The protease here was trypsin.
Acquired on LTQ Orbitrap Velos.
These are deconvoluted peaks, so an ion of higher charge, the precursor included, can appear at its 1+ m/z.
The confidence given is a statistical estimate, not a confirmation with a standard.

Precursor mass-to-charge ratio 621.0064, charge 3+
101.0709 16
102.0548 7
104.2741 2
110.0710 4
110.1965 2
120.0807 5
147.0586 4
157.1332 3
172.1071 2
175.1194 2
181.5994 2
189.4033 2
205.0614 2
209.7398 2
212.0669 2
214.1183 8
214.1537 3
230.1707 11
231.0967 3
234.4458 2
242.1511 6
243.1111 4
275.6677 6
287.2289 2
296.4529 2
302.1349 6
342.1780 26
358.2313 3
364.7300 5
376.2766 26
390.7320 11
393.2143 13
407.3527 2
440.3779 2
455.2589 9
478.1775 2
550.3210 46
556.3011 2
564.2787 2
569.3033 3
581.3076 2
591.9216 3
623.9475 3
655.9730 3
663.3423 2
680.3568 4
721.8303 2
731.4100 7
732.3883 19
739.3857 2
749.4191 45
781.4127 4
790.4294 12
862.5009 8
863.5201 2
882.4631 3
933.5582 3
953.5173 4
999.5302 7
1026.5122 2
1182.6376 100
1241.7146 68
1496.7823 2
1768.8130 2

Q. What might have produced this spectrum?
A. {"VNQIGSVTEAIQAC(+71.04)K(+229.16)": "very strong, 99%"}

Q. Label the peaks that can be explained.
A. 101.07 Imm-Q | 102.05 Imm-E | 214.12 b2 | 230.17 tag ion | 275.67 y2++ | 302.13 internal TEA | 342.18 b3 | 376.28 y1 | 455.26 b4 | 550.32 y2 | 581.31 b6-H2O | 731.41 y4-H2O | 732.39 y4-NH3 | 749.42 y4 | 781.41 b8-H2O | 862.50 y5 | 999.53 b10

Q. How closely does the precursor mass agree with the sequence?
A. By calculation the m/z is 621.0065, which means an error of -0.2 ppm.